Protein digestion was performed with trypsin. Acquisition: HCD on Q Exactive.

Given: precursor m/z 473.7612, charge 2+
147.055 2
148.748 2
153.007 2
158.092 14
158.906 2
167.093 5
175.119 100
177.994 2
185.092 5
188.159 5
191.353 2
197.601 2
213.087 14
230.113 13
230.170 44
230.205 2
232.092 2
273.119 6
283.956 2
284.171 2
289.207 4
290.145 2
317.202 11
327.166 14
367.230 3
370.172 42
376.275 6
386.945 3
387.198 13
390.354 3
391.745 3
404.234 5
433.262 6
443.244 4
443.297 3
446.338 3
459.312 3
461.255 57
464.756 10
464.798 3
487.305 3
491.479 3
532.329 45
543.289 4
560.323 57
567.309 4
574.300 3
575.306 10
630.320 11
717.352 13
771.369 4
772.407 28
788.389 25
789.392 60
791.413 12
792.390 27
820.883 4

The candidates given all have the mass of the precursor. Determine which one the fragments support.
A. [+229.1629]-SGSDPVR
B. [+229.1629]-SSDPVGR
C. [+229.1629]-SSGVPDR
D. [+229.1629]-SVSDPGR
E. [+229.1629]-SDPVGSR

It is C, [+229.1629]-SSGVPDR.

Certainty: secure
Peak assignments: 158.092 [y1-NH3], 175.119 [y1], 185.092 [internal PD-CO], 213.087 [internal PD], 230.170 [intact tag], 273.119 [y2-NH3], 289.207 [a1], 290.145 [y2], 317.202 [b1], 370.172 [y3-NH3], 387.198 [y3], 404.234 [b2], 433.262 [a3], 443.244 [b3-H2O], 461.255 [b3], 464.756 [precursor-H2O++], 532.329 [a4], 543.289 [y5], 560.323 [b4], 630.320 [y6], 772.407 [b6]